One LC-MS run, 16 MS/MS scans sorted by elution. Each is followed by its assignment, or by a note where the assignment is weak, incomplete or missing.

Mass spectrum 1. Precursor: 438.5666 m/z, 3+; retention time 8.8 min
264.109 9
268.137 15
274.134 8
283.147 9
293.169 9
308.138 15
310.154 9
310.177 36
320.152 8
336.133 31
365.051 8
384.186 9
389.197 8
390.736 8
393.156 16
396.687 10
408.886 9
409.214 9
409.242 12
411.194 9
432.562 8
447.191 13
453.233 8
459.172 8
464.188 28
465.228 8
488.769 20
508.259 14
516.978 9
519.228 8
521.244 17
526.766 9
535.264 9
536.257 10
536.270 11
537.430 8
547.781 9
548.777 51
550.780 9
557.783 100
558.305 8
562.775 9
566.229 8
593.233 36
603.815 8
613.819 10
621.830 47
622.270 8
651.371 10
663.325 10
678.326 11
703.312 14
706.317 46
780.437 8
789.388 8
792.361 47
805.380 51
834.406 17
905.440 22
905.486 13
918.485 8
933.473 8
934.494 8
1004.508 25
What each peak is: 268.137 (b5²⁺), 310.177 (y2), 336.133 (internal T[Dehydrated]DH), 396.687 (b8²⁺), 409.242 (y3), 432.562 (precursor-H2O³⁺), 453.233 (b9²⁺), 535.264 (b5), 548.777 (y10-H2O²⁺), 557.783 (y10²⁺), 621.830 (y11²⁺), 651.371 (y5), 663.325 (b7), 792.361 (b8), 905.440 (b9), 1004.508 (b10)
ID: AKT[Dehydrated]DHGAEIVYK (weak); AKTD[Dehydrated]HGAEIVYK (very weak)
Protein's organism: Homo sapiens; Neutral mass: 1312.678 Da

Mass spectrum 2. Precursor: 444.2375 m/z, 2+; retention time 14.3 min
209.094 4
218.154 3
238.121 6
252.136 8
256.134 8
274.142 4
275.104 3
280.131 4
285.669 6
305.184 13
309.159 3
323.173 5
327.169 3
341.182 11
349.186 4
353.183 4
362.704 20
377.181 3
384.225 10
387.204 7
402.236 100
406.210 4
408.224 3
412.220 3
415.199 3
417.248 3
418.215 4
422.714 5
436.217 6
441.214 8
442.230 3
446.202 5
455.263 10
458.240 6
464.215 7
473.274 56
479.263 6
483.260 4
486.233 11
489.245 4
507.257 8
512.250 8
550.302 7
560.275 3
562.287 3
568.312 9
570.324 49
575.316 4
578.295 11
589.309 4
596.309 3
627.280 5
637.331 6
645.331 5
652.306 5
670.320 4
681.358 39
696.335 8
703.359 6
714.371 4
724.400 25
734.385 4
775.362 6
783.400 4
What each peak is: 218.154 (y2), 252.136 (internal AT[Dehydrated]P), 285.669 (y6²⁺), 305.184 (y3), 323.173 (internal AT[Dehydrated]PA), 327.169 (internal APSA), 349.186 (internal T[Dehydrated]PAP), 353.183 (internal PAPS), 362.704 (y8²⁺), 384.225 (y4-H2O), 387.204 (a4), 402.236 (y4), 415.199 (b4), 455.263 (y5-H2O), 458.240 (a5), 473.274 (y5), 486.233 (b5), 570.324 (y6), 652.306 (b7-H2O), 670.320 (b7), 724.400 (y8)
ID: YAT[Dehydrated]PAPSAK (strong)
Mods: dehydration on T3; Protein's organism: Homo sapiens; Neutral mass: 886.460 Da; Residues the ladder does not order: A2-T3, A8-K9

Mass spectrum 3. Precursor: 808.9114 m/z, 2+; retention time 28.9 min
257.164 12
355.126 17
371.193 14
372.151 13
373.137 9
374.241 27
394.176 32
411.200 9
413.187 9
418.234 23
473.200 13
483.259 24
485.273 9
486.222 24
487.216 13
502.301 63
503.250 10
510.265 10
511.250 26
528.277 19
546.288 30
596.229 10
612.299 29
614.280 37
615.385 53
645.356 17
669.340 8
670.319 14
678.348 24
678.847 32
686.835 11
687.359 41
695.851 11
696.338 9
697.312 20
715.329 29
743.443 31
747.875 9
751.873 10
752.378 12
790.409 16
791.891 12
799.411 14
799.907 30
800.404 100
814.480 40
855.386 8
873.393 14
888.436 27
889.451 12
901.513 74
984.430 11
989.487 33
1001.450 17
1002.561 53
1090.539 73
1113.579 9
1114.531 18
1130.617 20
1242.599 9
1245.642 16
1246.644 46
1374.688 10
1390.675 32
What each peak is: 355.126 (internal EQD-H2O), 371.193 (b3), 372.151 (internal QDQ), 373.137 (internal EQD), 374.241 (y3), 473.200 (internal QDQT), 485.273 (y4-NH3), 486.222 (b4), 502.301 (y4), 614.280 (b5), 615.385 (y5), 678.348 (y12-H2O²⁺), 678.847 (y12-NH3²⁺), 687.359 (y12²⁺), 697.312 (b6-H2O), 715.329 (b6), 743.443 (y6), 751.873 (y13²⁺), 752.378 (y13²⁺ 13C), 799.411 (precursor-H2O²⁺), 799.907 (precursor-NH3²⁺), 800.404 (precursor-NH3²⁺ 13C), 814.480 (y7), 855.386 (b8-H2O), 873.393 (b8), 901.513 (y8), 984.430 (b9-NH3), 1001.450 (b9), 1002.561 (y9), 1114.531 (b10), 1130.617 (y10), 1242.599 (b11), 1245.642 (y11), 1246.644 (y11 13C)
ID: LEQDQTSAQLQVQK at M+1 (strong)
Mods: none; Protein's organism: Homo sapiens; Neutral mass: 1615.808 Da (M+1 peak); Residues the ladder does not order: V12-K14

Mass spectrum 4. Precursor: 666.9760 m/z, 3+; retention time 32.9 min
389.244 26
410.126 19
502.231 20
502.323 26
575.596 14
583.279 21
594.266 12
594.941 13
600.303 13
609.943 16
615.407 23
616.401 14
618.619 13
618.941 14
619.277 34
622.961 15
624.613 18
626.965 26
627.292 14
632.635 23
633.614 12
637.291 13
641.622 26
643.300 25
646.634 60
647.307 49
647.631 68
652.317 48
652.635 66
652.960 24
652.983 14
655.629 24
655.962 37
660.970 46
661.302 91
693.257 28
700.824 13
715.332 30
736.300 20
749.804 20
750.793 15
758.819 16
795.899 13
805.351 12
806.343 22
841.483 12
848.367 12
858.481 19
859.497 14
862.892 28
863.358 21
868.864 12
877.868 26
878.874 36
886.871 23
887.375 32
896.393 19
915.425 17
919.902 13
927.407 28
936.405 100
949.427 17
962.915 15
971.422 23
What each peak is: 389.244 (y3), 502.323 (y4), 583.279 (b5-NH3), 600.303 (b5), 615.407 (y5), 660.970 (precursor-H2O³⁺), 661.302 (precursor-NH3³⁺), 841.483 (y7-NH3), 858.481 (y7), 877.868 (y14-NH3²⁺), 927.407 (y15-NH3²⁺)
ID: KVENEDMNKDQILLEK plus an iron(III) ion in place of three protons (+52.911 Da), site not determined (weak)
Neutral mass: 1997.906 Da

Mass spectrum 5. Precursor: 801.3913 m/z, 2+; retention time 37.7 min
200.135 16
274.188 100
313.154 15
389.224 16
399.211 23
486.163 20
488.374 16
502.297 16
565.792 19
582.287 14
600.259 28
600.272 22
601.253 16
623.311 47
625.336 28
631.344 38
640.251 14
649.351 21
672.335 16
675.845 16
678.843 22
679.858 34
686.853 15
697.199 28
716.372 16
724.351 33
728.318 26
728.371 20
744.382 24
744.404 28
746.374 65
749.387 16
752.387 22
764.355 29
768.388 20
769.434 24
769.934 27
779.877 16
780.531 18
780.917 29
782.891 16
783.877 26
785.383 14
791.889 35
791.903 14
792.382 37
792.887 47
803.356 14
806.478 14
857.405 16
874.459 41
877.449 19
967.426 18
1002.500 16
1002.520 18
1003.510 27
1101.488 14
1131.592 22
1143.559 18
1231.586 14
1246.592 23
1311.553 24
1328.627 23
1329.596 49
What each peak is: 274.188 (y2), 502.297 (y4), 565.792 (y9²⁺), 600.259 (b6), 623.311 (y10²⁺), 631.344 (y5), 679.858 (y11²⁺), 728.318 (b7), 728.371 (y6-H2O), 746.374 (y6), 792.382 (precursor-H2O²⁺), 792.887 (precursor-NH3²⁺), 874.459 (y7), 1002.520 (y8), 1311.553 (b12-NH3)
ID: N[Deamidated]GALDQQKDELDVR (very strong)
Mods: deamidation on N1; Protein's organism: Homo sapiens; Neutral mass: 1600.768 Da; Residues the ladder does not order: N1-A3, L11-D12, V13-R14

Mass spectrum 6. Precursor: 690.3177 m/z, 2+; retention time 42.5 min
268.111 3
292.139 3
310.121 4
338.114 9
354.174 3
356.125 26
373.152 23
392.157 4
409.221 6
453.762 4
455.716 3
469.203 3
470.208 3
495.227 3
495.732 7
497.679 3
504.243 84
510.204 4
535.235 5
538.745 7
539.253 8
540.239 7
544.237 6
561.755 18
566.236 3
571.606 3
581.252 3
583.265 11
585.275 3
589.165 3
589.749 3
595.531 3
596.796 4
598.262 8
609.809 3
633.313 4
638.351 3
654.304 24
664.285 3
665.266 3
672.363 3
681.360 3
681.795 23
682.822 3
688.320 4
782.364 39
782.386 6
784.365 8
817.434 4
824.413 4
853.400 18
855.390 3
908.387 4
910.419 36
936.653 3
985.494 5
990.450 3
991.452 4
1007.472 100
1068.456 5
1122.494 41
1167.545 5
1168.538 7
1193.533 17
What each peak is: 373.152 (b3), 409.221 (y3), 455.716 (y8²⁺), 470.208 (b4), 495.227 (y9-H2O²⁺), 495.732 (y9-NH3²⁺), 504.243 (y9²⁺), 561.755 (y10²⁺), 566.236 (y4-NH3), 583.265 (y4), 598.262 (b6), 654.304 (y5), 681.795 (precursor-NH3²⁺), 782.364 (y6), 853.400 (y7), 910.419 (y8), 990.450 (y9-NH3), 991.452 (y9-NH3 13C), 1007.472 (y9), 1122.494 (y10), 1193.533 (y11)
ID: WADPGAQAC[Propionamide]FSR (very strong)
Mods: propionamide on C9; Protein's organism: Homo sapiens; Neutral mass: 1378.621 Da; Cleavage: one end was not made by the enzyme; Residues the ladder does not order: F10-R12

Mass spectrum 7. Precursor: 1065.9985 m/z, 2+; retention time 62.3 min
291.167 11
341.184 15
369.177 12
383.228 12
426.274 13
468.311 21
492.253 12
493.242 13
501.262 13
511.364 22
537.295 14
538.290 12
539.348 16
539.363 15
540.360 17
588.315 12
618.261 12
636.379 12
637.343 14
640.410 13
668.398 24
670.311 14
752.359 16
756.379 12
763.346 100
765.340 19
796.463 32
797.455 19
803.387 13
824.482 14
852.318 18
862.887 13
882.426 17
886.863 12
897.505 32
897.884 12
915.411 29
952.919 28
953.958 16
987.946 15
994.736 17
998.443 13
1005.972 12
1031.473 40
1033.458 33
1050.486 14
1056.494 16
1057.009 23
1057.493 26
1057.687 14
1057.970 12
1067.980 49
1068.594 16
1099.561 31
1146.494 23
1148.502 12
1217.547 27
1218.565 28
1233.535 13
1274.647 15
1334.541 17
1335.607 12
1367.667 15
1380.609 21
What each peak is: 426.274 (internal LIQA), 468.311 (b4), 492.253 (y4), 511.364 (a5), 539.348 (b5), 668.398 (b6), 763.346 (y6), 796.463 (b7), 897.505 (b8), 1031.473 (y9), 1056.494 (precursor-H2O²⁺), 1057.009 (precursor-NH3²⁺), 1099.561 (b10), 1146.494 (y10), 1233.535 (y11), 1367.667 (b13)
ID: LLIQAEQTSDGPNPC[Propionamide]DMVK at M+1 (strong)
Mods: propionamide on C15; Protein's organism: Homo sapiens; Neutral mass: 2129.982 Da (M+1 peak); Residues the ladder does not order: L1-Q4, G11-N13, P14-C15, D16-K19

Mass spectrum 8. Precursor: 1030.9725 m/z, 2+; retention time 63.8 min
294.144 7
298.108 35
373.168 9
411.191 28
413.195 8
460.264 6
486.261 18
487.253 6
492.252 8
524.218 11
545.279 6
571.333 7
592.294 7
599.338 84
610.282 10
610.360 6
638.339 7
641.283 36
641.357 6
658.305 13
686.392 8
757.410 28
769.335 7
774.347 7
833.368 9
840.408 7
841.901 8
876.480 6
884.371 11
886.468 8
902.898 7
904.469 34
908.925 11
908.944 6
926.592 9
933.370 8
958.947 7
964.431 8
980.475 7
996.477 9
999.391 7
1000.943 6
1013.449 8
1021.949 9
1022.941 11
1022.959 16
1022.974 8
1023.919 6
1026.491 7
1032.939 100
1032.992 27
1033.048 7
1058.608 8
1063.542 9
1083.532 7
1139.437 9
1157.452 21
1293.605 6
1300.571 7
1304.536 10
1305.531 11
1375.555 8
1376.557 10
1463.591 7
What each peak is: 298.108 (y2), 373.168 (b3), 411.191 (y3), 486.261 (b4), 599.338 (b5), 641.283 (y5), 757.410 (b7), 769.335 (y6), 876.480 (a8), 884.371 (y7), 886.468 (b8-H2O), 904.469 (b8), 999.391 (y8), 1021.949 (precursor-H2O²⁺), 1139.437 (y10-H2O), 1157.452 (y10), 1304.536 (y11), 1305.531 (y11 13C), 1375.555 (y12), 1376.557 (y12 13C)
ID: KEDLISAFGTDDQTEIC[Trioxidation]K (strong)
Mods: trioxidation on C17; Protein's organism: Homo sapiens; Neutral mass: 2059.930 Da; Residues the ladder does not order: K1-D3, G9-T10, T14-E15, C17-K18

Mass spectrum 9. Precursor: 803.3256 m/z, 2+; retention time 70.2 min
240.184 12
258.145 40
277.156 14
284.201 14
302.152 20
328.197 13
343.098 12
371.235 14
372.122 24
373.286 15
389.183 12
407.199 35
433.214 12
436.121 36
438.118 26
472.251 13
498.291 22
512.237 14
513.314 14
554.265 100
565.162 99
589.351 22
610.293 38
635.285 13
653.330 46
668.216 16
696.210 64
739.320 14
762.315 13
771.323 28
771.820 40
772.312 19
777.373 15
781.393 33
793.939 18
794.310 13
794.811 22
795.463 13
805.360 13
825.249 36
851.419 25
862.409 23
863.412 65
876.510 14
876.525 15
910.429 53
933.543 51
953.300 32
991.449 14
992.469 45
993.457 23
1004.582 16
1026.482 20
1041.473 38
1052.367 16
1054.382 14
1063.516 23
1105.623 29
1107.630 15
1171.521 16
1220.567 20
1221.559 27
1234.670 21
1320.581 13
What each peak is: 372.122 (b3-CH4SO), 389.183 (y3-H2O), 407.199 (y3), 436.121 (b3), 512.237 (y8-H2O²⁺), 554.265 (y4), 565.162 (b4), 653.330 (y5), 696.210 (b5), 771.323 (precursor-CH4SO²⁺), 771.820 (precursor-CH4SO²⁺ 13C), 781.393 (y6), 794.310 (precursor-H2O²⁺), 794.811 (precursor-NH3²⁺), 825.249 (b6), 910.429 (y7), 953.300 (b7), 1041.473 (y8), 1052.367 (b8)
ID: [Formyl]-MEM[Oxidation]EMEQVFEMK (moderate); [Formyl]-M[Oxidation]EMEMEQVFEMK (very weak)
Protein's organism: Homo sapiens; Neutral mass: 1604.637 Da

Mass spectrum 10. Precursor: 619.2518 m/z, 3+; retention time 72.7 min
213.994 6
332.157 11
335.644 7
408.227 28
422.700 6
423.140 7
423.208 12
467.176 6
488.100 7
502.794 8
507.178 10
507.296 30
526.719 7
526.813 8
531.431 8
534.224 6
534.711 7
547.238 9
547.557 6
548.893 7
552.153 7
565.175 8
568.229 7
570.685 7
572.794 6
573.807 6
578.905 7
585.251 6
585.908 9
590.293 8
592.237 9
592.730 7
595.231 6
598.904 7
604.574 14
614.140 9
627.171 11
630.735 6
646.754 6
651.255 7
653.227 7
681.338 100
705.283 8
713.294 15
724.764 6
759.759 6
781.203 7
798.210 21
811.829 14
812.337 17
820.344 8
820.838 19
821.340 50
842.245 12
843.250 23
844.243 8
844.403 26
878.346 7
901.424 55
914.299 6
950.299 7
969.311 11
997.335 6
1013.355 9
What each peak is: 408.227 (y3), 422.700 (y6²⁺), 507.296 (y4), 681.338 (y5), 811.829 (y13-NH3²⁺), 812.337 (y13-NH3²⁺ 13C), 820.344 (y13²⁺), 842.245 (b7), 844.403 (y6), 901.424 (y7)
ID: TDSQLEDLGYC[Propionamide]VFNK and an iron(III) ion in place of three protons (+52.911 Da), position not fixed by the fragments (strong)
Protein's organism: Homo sapiens; Neutral mass: 1854.734 Da

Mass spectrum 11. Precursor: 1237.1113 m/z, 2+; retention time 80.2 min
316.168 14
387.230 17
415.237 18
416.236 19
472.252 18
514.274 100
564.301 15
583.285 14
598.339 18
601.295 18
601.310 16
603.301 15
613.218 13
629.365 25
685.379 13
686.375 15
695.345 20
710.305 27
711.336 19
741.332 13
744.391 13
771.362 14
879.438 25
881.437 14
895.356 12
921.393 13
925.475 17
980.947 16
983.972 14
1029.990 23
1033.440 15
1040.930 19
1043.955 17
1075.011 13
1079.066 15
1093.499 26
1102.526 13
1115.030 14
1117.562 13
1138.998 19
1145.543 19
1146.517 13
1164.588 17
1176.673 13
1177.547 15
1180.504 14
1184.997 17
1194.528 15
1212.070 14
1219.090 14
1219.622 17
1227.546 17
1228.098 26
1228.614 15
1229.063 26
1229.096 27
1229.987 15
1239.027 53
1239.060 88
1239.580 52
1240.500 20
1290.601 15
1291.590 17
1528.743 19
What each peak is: 316.168 (b3), 415.237 (b4), 472.252 (b5), 514.274 (y4), 583.285 (b6-H2O), 601.295 (b6), 879.438 (y15-NH3²⁺), 925.475 (b9), 1164.588 (b11-NH3), 1228.098 (precursor-NH3²⁺)
ID: FPAVGEPNIQQYAQNMGLPQNR at M+1 (very weak); FPAVGEPNIQQYAQN[Deamidated]MGLPQNR (very weak)
Neutral mass: 2472.208 Da (M+1 peak)

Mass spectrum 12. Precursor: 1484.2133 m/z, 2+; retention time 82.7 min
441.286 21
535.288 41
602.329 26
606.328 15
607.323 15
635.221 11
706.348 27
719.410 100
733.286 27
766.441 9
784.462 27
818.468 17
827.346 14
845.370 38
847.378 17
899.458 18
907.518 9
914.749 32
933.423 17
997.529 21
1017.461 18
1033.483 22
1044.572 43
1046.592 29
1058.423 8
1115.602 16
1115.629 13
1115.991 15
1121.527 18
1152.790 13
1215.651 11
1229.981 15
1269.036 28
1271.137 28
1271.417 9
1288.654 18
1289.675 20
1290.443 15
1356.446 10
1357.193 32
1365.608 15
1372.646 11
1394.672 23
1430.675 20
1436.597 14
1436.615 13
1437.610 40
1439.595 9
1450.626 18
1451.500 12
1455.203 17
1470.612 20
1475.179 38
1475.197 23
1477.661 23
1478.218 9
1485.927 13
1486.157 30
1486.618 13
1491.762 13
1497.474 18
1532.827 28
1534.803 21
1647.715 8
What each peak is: 535.288 (y4), 606.328 (y5), 719.410 (y6), 818.468 (y7), 827.346 (b8-H2O), 845.370 (b8), 1044.572 (y9), 1115.602 (y10), 1288.654 (y25²⁺), 1436.597 (b14), 1475.197 (precursor-H2O²⁺)
ID: M[Oxidation]EDPGSVLSTAC[Propionamide]GTPGYVAPEVLAQKPY (moderate); MEDP[Oxidation]GSVLSTAC[Propionamide]GTPGYVAPEVLAQKPY (very weak)
Protein's organism: Homo sapiens; Neutral mass: 2966.412 Da

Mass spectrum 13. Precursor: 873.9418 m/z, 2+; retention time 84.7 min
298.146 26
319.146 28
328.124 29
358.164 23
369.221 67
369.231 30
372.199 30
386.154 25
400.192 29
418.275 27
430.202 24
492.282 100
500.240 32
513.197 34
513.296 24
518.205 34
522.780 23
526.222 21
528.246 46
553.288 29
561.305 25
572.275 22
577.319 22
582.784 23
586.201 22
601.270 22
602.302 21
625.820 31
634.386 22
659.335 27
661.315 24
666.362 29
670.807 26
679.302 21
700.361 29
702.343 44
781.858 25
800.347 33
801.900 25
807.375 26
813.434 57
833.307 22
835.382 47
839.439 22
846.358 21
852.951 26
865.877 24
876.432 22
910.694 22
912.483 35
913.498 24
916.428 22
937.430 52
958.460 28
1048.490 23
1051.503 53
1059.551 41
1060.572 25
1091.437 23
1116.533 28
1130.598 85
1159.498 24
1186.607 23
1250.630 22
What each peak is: 369.221 (y3), 518.205 (b5), 807.375 (a8), 835.382 (b8), 912.483 (y7), 916.428 (b9-H2O), 1059.551 (y8), 1130.598 (y9)
ID: DVSDTVAFVEW[Oxidation]IPPR (very weak)
Neutral mass: 1745.869 Da

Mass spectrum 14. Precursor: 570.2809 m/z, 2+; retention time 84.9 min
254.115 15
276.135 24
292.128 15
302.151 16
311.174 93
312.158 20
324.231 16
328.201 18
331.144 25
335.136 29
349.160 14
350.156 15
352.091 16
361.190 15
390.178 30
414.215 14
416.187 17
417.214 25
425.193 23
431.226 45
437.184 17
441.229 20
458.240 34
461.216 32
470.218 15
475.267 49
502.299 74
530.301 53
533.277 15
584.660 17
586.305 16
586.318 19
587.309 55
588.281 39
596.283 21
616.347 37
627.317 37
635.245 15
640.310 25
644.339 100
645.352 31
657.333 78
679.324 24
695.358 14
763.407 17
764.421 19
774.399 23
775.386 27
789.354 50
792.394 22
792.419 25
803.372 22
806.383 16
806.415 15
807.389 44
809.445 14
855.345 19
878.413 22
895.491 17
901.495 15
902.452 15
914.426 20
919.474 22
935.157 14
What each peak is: 311.174 (internal PVN), 331.144 (y3-H2O), 349.160 (y3), 361.190 (internal VNF), 390.178 (internal NFQ), 431.226 (b4), 458.240 (internal PVNF), 461.216 (internal NFQA), 530.301 (b5), 616.347 (a6), 627.317 (b6-NH3), 644.339 (b6), 657.333 (internal PVNFQA), 789.354 (y7-NH3), 806.383 (y7), 902.452 (b8-NH3), 919.474 (b8)
ID: YGLPVNFQAM (very strong)
Mods: none; Protein's organism: Homo sapiens; Neutral mass: 1138.547 Da; Cleavage: one end was not made by the enzyme; Residues the ladder does not order: Y1-L3, A9-M10

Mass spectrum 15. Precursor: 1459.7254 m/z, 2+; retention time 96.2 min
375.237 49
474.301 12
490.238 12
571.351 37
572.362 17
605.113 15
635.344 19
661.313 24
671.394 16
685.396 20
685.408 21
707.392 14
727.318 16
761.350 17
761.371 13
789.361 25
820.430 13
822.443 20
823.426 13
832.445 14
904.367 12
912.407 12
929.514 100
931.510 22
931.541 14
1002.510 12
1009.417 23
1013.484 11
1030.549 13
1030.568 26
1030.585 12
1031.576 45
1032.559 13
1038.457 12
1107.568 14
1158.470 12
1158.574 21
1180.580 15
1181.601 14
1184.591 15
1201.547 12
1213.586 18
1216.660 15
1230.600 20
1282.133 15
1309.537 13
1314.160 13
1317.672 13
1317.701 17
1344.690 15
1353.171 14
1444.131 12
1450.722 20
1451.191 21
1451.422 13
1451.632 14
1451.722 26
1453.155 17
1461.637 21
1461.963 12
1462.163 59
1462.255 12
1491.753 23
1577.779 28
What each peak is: 375.237 (y3), 474.301 (y4), 571.351 (y5), 685.396 (y6), 761.371 (a8), 789.361 (b8), 929.514 (y8), 1013.484 (b10-NH3), 1030.568 (y9), 1158.574 (b11), 1180.580 (y21²⁺), 1216.660 (y10), 1317.701 (y11), 1450.722 (precursor-H2O²⁺), 1451.191 (precursor-NH3²⁺)
ID: SGVISDTELQQALSN[Deamidated]GTWTPFNPVTVR (weak); SGVISDTELQ[Deamidated]QALSNGTWTPFNPVTVR (very weak); SGVISDTELQQALSNGTWTPFNPVTVR at M+1 (very weak); SGVISDTELQQ[Deamidated]ALSNGTWTPFNPVTVR (very weak)
Neutral mass: 2917.436 Da

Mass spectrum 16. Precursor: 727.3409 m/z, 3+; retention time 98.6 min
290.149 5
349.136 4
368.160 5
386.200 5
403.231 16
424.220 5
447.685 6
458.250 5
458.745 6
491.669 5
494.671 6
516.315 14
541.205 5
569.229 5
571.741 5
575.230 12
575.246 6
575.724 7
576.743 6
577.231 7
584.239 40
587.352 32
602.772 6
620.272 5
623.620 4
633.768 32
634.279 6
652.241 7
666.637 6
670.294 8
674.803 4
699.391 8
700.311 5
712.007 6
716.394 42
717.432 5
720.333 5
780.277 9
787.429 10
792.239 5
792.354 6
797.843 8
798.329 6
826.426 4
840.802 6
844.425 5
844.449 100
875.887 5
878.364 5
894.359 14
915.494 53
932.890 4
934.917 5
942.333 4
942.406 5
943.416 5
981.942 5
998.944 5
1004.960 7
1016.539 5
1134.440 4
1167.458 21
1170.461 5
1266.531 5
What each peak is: 290.149 (y2), 386.200 (y3-NH3), 403.231 (y3), 458.250 (y9²⁺), 516.315 (y4), 587.352 (y5), 716.394 (y6), 780.277 (b7), 787.429 (y7), 844.449 (y8), 875.887 (y17-H2O²⁺), 915.494 (y9), 932.890 (y18-H2O²⁺)
ID: ALINADELASDVAGAEALLDR and an iron(III) ion in place of three protons (+52.911 Da), position not fixed by the fragments (weak)
Neutral mass: 2179.001 Da

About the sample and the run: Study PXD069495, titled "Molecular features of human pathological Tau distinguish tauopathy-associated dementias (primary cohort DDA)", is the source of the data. The sample originates from Homo sapiens. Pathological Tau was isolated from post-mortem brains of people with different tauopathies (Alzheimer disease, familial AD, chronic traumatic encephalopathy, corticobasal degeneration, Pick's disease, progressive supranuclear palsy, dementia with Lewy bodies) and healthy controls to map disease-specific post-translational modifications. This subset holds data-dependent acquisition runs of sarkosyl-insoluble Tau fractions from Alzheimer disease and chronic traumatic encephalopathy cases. Experimental condition: material: cerebral cortex; clinical group: chronic traumatic encephalopathy; extract: sarkosyl-insoluble fraction. Protease for the digest: trypsin. Data acquired on timsTOF Pro.